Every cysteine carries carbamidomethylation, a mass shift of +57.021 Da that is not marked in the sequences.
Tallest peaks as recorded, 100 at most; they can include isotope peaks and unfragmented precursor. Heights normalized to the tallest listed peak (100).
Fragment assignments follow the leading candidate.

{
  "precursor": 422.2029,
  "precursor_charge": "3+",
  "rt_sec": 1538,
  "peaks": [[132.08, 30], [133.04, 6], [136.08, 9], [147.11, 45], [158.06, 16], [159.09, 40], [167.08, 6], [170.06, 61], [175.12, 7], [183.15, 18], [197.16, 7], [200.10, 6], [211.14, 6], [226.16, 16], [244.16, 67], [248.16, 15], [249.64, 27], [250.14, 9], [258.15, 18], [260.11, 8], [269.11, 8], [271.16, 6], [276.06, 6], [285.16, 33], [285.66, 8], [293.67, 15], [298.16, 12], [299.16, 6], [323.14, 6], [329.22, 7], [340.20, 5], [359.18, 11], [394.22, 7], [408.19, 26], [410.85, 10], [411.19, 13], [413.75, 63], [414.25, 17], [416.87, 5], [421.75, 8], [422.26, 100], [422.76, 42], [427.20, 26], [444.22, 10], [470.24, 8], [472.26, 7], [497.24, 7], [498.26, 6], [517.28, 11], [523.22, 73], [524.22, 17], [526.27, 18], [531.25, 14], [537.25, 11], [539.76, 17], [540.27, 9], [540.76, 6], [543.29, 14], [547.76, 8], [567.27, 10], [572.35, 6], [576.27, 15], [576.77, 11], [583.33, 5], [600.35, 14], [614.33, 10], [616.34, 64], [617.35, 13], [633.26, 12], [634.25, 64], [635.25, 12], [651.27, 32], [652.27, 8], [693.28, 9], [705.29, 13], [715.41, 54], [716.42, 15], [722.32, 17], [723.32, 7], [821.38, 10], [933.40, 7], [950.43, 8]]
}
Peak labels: y1+ 147.11; y2+ 248.16; y3+ 408.19; y4+ 523.22; y5+ 651.27; y7+ 821.38; y7++ 411.19; y8+ 950.43; y9++ 539.76; b3+ 444.22; b4+ 543.29; b5+ 614.33; y5-H2O+ 633.26; y5-NH3+ 634.25; y6-NH3+ 705.29; y8-NH3+ 933.40; y9-NH3++ 531.25; b2-NH3+ 298.16; b3-NH3+ 427.20; b4-NH3+ 526.27; internal AQ 200.10; internal DC 276.06; imm C(cam) 133.04; imm W 159.09; b2-NH3+ isotope 299.16; y4+ isotope 524.22; y5-NH3+ isotope 635.25; y5+ isotope 652.27
Proposed sequence: WKEVAQDCTK
How sure: 99%
Modifications: only the fixed ones
Molecular formula: C54H85N15O18S
Theoretical neutral mass: 1263.5918 Da
Explained intensity: 36%
Cleavages seen: 9 of 9
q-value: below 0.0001
Residues the ladder does not order: none
Likely also present: KVVCIPK (2+, m/z 422.26): y2+ 244.16; y4+ 517.28; b5+ 600.35; y5+ 616.34; y6+ 715.41

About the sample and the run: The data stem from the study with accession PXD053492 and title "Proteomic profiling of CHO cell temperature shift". The material is from Cricetulus griseus. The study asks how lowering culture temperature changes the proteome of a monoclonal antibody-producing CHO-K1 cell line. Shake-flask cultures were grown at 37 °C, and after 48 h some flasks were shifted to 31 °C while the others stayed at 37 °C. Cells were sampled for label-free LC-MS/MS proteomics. Experimental condition: strain: CHO-K1 (monoclonal antibody producing); material: cells; medium: SFM-II; treatment: 37 °C (no shift). The protease here was trypsin. Peptides were fragmented with HCD and the spectra were recorded on Orbitrap Eclipse.